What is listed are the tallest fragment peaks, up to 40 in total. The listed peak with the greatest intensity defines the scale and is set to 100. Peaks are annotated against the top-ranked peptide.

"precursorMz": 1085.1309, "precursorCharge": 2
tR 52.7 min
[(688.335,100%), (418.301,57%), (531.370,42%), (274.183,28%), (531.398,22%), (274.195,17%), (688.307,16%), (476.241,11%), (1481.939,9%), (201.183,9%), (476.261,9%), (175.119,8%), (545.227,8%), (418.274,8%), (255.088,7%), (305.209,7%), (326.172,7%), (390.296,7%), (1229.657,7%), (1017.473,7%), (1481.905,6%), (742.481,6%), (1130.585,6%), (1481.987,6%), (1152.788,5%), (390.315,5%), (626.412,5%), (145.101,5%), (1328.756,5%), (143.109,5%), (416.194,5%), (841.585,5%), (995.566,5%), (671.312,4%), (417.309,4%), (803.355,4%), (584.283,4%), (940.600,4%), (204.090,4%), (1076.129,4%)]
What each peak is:
| m/z | ion |
|---|---|
| 175.12 | y1 |
| 274.18 | y2 |
| 326.17 | int(IDP) |
| 390.30 | a1 |
| 418.30 | b1 |
| 476.24 | y4 |
| 671.31 | y6-NH3 |
| 688.34 | y6 |
| 742.48 | b4 |
| 803.36 | y7 |
| 940.60 | b6 |
| 1017.47 | y9 |
| 1076.13 | precursor-H2O++ |
| 1130.59 | y10 |
| 1152.79 | b8 |
| 1229.66 | y11 |
| 1481.94 | b11 |
Matches:
1. [+304.2054]-ILPNVVVLTIDPDSDVR: 99%
PTMs: an iTRAQ 8-plex tag on the N-terminus | Explained intensity: 57% | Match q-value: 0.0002 | Order not fixed by the main ion series: L2-N4, T9-I10, P12-D13, S14-D15

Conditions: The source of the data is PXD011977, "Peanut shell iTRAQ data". organism=Arachis hypogaea. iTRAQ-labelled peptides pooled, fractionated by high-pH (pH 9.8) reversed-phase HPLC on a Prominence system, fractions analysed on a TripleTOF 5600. Conditions of this sample: run type: fraction series; material: shell; extract: high-pH reversed-phase peptide fraction; itraq channels: mixed treatment conditions. Protein cleavage by trypsin. MS used: TripleTOF 5600.